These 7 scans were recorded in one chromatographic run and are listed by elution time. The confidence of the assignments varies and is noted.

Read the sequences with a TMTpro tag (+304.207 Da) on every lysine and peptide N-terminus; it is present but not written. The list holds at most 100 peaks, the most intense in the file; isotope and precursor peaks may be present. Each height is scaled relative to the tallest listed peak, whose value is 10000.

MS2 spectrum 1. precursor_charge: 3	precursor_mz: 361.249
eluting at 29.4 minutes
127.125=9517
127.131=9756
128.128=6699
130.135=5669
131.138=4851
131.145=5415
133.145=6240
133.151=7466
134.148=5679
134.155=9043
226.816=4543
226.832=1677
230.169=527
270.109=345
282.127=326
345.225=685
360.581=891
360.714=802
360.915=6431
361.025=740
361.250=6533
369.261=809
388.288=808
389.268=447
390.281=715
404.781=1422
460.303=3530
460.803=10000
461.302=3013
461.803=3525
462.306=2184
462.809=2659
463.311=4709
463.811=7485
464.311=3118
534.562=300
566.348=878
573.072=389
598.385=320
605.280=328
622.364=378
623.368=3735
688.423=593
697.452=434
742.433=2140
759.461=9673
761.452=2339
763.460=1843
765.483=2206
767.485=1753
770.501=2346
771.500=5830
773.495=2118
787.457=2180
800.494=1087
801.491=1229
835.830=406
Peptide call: unidentified
Measured neutral mass: 1080.725 Da

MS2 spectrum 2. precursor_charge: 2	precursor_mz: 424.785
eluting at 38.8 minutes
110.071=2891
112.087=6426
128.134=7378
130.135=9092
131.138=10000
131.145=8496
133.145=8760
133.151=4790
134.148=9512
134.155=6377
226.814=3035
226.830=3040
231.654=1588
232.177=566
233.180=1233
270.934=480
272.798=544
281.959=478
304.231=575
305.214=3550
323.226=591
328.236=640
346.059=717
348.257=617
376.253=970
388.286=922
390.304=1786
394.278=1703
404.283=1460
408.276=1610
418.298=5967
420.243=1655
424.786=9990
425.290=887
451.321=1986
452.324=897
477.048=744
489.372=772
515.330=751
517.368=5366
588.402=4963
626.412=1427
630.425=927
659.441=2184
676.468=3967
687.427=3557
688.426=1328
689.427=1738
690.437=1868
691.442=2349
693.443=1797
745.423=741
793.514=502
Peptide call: none found
Measured neutral mass: 847.555 Da

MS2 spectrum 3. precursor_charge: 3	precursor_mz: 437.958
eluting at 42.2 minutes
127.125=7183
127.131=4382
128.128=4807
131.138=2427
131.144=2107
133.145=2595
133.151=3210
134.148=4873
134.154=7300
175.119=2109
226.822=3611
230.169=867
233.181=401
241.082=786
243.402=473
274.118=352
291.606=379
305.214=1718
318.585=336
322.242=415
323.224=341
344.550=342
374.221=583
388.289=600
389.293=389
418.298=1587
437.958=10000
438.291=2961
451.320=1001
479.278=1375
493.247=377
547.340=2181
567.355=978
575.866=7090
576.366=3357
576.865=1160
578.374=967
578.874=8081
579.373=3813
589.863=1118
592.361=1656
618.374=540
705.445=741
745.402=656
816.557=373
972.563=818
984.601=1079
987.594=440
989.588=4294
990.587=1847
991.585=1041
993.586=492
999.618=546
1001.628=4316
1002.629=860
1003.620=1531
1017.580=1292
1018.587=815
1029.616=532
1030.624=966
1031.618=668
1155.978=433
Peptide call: no confident match
Measured neutral mass: 1310.852 Da

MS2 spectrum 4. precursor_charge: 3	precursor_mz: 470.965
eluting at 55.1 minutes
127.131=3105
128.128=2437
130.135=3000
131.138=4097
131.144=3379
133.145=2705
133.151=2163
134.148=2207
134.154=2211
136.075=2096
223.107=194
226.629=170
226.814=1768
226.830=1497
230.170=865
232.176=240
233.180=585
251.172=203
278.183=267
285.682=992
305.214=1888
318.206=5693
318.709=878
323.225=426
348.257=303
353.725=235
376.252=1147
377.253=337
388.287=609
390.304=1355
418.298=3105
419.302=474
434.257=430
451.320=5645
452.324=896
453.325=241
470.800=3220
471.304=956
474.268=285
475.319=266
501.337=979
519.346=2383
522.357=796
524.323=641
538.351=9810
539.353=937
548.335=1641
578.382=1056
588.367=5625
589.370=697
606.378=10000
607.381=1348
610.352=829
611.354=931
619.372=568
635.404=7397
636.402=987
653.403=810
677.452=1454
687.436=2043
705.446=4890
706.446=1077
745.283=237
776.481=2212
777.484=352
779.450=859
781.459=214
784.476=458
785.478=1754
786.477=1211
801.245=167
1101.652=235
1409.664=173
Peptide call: ITSVAPSK, probability 0.98
Backbone bonds with an ion: 7 of 7
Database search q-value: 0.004
Measured neutral mass: 1409.873 Da
Residues the ladder does not order: none
Annotated peaks: tag reporter 127.131 | tag reporter 128.128 | tag reporter 130.135 | tag reporter 131.138 | tag reporter 131.144 | tag reporter 133.145 | tag reporter 133.151 | tag reporter 134.148 | tag reporter 134.154 | intact tag 305.214 | y3++ 318.206 | y3++ isotope 318.709 | y4++ 353.725 | a1 390.304 | b1 418.298 | b1 isotope 419.302 | y1 451.320 | y1 isotope 452.324 | y1 2nd isotope 453.325 | b2-H2O 501.337 | b2 519.346 | y2 538.351 | y2 isotope 539.353 | a3 578.382 | b3-H2O 588.367 | b3-H2O isotope 589.370 | b3 606.378 | b3 isotope 607.381 | y3 635.404 | y3 isotope 636.402 | a4 677.452 | b4-H2O 687.436 | b4 705.446 | b4 isotope 706.446 | b5 776.481 | b5 isotope 777.484

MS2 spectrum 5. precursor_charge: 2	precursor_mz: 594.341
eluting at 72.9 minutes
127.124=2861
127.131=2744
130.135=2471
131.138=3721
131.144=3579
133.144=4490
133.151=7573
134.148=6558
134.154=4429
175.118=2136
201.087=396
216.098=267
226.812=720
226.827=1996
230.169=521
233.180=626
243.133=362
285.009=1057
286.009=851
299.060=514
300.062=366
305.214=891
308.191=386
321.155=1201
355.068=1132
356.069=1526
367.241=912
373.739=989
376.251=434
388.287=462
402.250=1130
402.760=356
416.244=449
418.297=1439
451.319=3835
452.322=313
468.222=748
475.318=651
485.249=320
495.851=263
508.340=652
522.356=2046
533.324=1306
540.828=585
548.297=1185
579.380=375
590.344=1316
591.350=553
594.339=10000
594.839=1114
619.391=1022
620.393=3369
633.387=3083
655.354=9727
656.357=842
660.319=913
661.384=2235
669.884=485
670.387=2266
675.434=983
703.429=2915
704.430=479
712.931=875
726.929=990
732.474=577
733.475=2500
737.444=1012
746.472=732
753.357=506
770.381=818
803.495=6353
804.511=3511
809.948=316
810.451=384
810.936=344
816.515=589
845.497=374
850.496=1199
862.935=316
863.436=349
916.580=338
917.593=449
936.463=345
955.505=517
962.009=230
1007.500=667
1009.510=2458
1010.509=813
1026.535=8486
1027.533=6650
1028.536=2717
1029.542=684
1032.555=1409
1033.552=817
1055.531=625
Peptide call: IDGIFYR, probability 0.85
Backbone bonds with an ion: 6 of 6
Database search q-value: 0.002
Measured neutral mass: 1186.667 Da
Residues the ladder does not order: none
Annotated peaks: tag reporter 127.124 | tag reporter 127.131 | tag reporter 130.135 | tag reporter 131.138 | tag reporter 131.144 | tag reporter 133.144 | tag reporter 133.151 | tag reporter 134.148 | tag reporter 134.154 | y1 175.118 | intact tag 305.214 | y2-NH3 321.155 | b1 418.297 | y3-NH3 468.222 | y3 485.249 | b2 533.324 | b3 590.344 | b3 isotope 591.350 | p++ 594.339 | p++ isotope 594.839 | y5 655.354 | y5 isotope 656.357 | a4 675.434 | b4 703.429 | b4 isotope 704.430 | y6-NH3 753.357 | y6 770.381 | b5 850.496
Apparently also in the isolation window: TTLLAIESQAK/3 at m/z 595.03, with y1 451.319 | y2 522.356 | b3 620.393 | b4 733.475 | y4 737.444 | b5 804.511 | b6 917.593

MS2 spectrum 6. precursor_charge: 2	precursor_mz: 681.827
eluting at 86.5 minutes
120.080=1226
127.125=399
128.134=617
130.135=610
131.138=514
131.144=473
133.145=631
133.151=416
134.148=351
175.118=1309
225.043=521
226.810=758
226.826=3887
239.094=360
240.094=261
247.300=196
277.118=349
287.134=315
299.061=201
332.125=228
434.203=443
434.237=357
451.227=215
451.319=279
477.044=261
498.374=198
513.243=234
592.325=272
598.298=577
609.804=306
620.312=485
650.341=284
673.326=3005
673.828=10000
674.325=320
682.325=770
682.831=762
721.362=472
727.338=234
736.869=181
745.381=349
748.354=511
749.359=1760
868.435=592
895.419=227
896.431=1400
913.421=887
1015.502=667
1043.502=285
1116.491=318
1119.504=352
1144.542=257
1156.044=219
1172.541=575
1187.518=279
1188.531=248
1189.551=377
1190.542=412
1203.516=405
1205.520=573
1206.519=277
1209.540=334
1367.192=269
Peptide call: no confident match
Measured neutral mass: 1361.639 Da

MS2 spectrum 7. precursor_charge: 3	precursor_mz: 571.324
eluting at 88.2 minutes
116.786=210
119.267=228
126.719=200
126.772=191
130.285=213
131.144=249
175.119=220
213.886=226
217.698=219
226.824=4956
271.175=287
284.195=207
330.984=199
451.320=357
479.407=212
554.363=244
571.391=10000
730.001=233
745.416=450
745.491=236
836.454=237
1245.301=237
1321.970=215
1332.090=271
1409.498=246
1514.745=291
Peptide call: no confident match
Measured neutral mass: 1710.950 Da

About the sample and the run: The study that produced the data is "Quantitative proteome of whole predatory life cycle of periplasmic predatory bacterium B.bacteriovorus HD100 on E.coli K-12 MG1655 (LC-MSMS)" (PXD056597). Species of origin: Bdellovibrio bacteriovorus HD100. Recorded for this sample: strain: HD100 and K-12 MG1655; material: cell pellet; genotype: wild type; medium: Ca/HEPES buffer. For digestion, trypsin was used. Acquisition instrument: Orbitrap Fusion Lumos.